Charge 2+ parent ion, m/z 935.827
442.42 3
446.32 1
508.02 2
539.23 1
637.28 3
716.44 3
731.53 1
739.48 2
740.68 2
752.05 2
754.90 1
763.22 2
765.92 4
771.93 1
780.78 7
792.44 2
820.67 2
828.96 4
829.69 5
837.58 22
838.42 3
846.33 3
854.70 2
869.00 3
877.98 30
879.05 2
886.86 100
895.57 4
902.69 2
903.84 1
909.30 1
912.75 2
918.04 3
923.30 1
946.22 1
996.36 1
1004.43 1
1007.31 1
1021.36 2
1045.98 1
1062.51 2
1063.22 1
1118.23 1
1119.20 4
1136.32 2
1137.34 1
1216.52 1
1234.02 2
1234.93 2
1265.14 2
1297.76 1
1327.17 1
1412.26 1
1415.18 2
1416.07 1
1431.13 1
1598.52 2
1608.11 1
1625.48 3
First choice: VIENT[Phospho]DGS[Phospho]EEEM[Oxidation]DAR
Match probability: 99%
Lower-ranked matches: nothing close
Mods: phosphorylation on T5, phosphorylation on S8 and oxidation on M12 | Molecular formula: C66H109N19O38P2S | Share of listed intensity explained: 71% | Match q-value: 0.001 | From protein: Myosin-11 (Myh11, O08638) | Protein positions: 1947-1961 | Organism: Mus musculus | Neutral mass: 1869.639 Da | Order not fixed by the main ion series: V1-I2, E3-N4, T5-D6, G7-E9, M12-D13, A14-R15
Matched peaks:
442.42 3 unassigned
446.32 1 unassigned
508.02 2 y(4)
539.23 1 b(5)-H3PO4
637.28 3 unassigned
716.44 3 unassigned
731.53 1 unassigned
739.48 2 unassigned
740.68 2 unassigned
752.05 2 b(6)
754.90 1 unassigned
763.22 2 unassigned
765.92 4 y(6)
771.93 1 unassigned
780.78 7 y(13)-H3PO4++
792.44 2 unassigned
820.67 2 y(13)-H2O++
828.96 4 unassigned
829.69 5 y(13)++
837.58 22 y(14)-H3PO4++
838.42 3 unassigned
846.33 3 unassigned
854.70 2 unassigned
869.00 3 unassigned
877.98 30 b(8)-H3PO4
879.05 2 b(8)-H3PO4 M+1
886.86 100 p-H3PO4++
895.57 4 unassigned
902.69 2 unassigned
903.84 1 unassigned
909.30 1 unassigned
912.75 2 unassigned
918.04 3 unassigned
923.30 1 unassigned
946.22 1 unassigned
996.36 1 unassigned
1004.43 1 unassigned
1007.31 1 unassigned
1021.36 2 unassigned
1045.98 1 unassigned
1062.51 2 unassigned
1063.22 1 unassigned
1118.23 1 unassigned
1119.20 4 y(9)
1136.32 2 unassigned
1137.34 1 unassigned
1216.52 1 unassigned
1234.02 2 unassigned
1234.93 2 unassigned
1265.14 2 unassigned
1297.76 1 unassigned
1327.17 1 unassigned
1412.26 1 b(12)-H3PO4
1415.18 2 y(11)
1416.07 1 y(11) M+1
1431.13 1 unassigned
1598.52 2 unassigned
1608.11 1 unassigned
1625.48 3 b(13)

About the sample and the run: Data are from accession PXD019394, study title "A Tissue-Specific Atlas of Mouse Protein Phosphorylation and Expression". Origin (species): Mus musculus. Experimental condition: run type: fraction series; material: testis; extract: phosphopeptides, SCX-IMAC enrichment; fraction: 2. Protease used: trypsin. The spectra come from LTQ Orbitrap, and fragmentation was by CID. The fragment scans are low resolution (about ±0.5 m/z).